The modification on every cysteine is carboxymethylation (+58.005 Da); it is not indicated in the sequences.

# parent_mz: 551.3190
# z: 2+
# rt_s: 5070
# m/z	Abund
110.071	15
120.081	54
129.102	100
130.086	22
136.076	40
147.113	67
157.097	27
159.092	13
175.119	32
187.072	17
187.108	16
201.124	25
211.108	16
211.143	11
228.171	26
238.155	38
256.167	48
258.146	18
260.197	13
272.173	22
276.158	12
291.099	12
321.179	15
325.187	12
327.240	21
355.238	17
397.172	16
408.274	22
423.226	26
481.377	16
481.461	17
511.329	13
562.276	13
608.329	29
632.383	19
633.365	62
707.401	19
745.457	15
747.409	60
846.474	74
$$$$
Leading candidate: (+27.99)-KVVNPLFEK
Certainty: 75%
Alternatives: K(+27.99)VVNPLFEK (confidence 10%)
The site of the modification is ambiguous.
Source protein: Large ribosomal subunit protein eL8 (RPL7A, P62424); Protein positions: 26-34; Species: Homo sapiens; Neutral mass: 1100.623 Da
Ions assigned, assuming the first: imm F (120.08) | a1 (129.10) | y1-NH3 (130.09) | y1 (147.11) | b1 (157.10) | internal-PL (211.14) | a2 (228.17) | b2-H2O (238.16) | b2 (256.17) | y2-H2O (258.15) | y2 (276.16) | internal-NPL (325.19) | a3 (327.24) | b3 (355.24) | y3 (423.23) | y5 (633.37) | y6 (747.41) | y7 (846.47)

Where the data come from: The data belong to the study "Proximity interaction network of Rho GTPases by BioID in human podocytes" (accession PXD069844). Organism(s): Homo sapiens. Recorded for this sample: material: immortalized podocytes, streptavidin pulldown; treatment: BioID bait Rac1; genotype: nucleotide-free mutant. Proteolysis: trypsin. MS instrument: Orbitrap Fusion.